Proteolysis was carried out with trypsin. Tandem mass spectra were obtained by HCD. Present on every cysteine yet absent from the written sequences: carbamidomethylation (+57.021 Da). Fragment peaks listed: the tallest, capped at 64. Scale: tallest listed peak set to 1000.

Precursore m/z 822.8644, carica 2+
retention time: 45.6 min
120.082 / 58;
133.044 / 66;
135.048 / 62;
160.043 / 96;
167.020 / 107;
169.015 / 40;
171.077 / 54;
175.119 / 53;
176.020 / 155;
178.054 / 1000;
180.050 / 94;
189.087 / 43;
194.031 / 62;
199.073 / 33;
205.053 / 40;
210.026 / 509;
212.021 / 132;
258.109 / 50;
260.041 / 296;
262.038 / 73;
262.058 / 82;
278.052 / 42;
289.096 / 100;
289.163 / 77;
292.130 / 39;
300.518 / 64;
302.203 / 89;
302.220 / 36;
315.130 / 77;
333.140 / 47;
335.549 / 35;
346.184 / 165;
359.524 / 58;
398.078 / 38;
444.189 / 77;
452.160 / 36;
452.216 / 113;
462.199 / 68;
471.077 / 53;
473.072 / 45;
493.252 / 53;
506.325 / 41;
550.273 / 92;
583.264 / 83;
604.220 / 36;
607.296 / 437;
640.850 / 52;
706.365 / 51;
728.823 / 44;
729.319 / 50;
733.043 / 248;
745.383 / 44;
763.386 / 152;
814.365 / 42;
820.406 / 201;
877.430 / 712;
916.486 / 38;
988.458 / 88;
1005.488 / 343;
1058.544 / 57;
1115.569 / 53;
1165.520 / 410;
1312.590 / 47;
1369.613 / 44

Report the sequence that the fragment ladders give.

Converting the precursor at m/z 822.8644 (2+) to neutral mass gives 1643.714 Da.

y series (read from the C-terminus; start 19.018, water plus a proton):
y1 175.119: +156.101 = R
y? 289.163: +114.044 = a mass that would fit N, or G + G
y? 346.184: +57.021 = G
y? 493.252: +147.068 = F
y? 550.273: +57.021 = G
y? 607.296: +57.023 = G
y? 706.365: +99.069 = V
y? 763.386: +57.021 = G
y? 820.406: +57.020 = G
y? 877.430: +57.024 = G
y? 1005.488: +128.058 = Q
y? 1165.520: +160.032 = C(+57.02)
y? 1312.590: +147.070 = F
y? 1369.613: +57.023 = G
From: last y ion; to: whole peptide (MH+); difference: 275.11 = maybe F + Q, or M(+15.99) + Q; order not shown

Reading from the N-terminal end, the b series starts at a proton (1.007):
b2 189.087: +188.080 = maybe G + M, or S + T; order not shown
b4 333.140: +144.053 = maybe G + S; order not shown

b 189.087 plus y 1369.613 differs from the neutral mass plus two protons by 87.03 = S

Putting the steps together: <188.080>SGFCQGGGVGGFG<114.044>R. This is not a full sequence.

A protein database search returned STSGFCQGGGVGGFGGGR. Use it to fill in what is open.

Gap 188.080 -> ST (188.080)
Gap 114.044 -> GG (114.043)
Peptide mass: 1643.711 Da (calculated).

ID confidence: 99%
Labelled peaks:
y1: 175.12
y3: 289.16
y4: 346.18
y5: 493.25
y6: 550.27
y7: 607.30
y8: 706.37
y9: 763.39
y10: 820.41
y11: 877.43
y12: 1005.49
y13: 1165.52
y13 2+: 583.26
y14: 1312.59
y15: 1369.61
y16 2+: 728.82
b2: 189.09
b4: 333.14
y12-NH3: 988.46
b2-H2O: 171.08
b3-H2O: 258.11
b4-H2O: 315.13
b5-H2O: 462.20
int. CQ: 289.10
int. SGF: 292.13
int. SGFC: 452.16
F immonium: 120.08
C(cam) immonium: 133.04
y16 2+ 13C: 729.32